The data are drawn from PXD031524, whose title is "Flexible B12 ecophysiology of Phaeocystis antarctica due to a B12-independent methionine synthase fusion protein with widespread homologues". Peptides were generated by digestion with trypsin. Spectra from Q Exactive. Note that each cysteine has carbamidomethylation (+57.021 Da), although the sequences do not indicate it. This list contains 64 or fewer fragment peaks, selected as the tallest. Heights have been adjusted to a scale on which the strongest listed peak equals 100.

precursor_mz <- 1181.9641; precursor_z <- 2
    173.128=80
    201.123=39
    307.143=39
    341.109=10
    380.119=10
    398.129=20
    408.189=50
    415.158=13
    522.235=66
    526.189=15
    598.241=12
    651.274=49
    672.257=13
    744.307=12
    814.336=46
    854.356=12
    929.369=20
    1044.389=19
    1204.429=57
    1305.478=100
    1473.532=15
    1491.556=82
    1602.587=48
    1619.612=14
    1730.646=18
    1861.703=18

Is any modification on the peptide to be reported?
No, none to report.

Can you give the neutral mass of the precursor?
It comes to 2361.914 Da, via (m/z − 1.00728) × 2.

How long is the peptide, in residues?
Peptide length = 20 residues.

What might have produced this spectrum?
TVEGDGGQQWTCDDYENTCK
Match probability: 0.99
Close rivals: none close

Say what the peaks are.
* 173.128 = a2
* 201.123 = b2
* 307.143 = y2
* 408.189 = y3
* 522.235 = y4
* 598.241 = b7-18
* 651.274 = y5
* 744.307 = b8
* 814.336 = y6
* 854.356 = b9-18
* 929.369 = y7
* 1044.389 = y8
* 1204.429 = y9
* 1305.478 = y10
* 1473.532 = y11-18
* 1491.556 = y11
* 1602.587 = y12-17
* 1619.612 = y12
* 1730.646 = y13-17
* 1861.703 = y15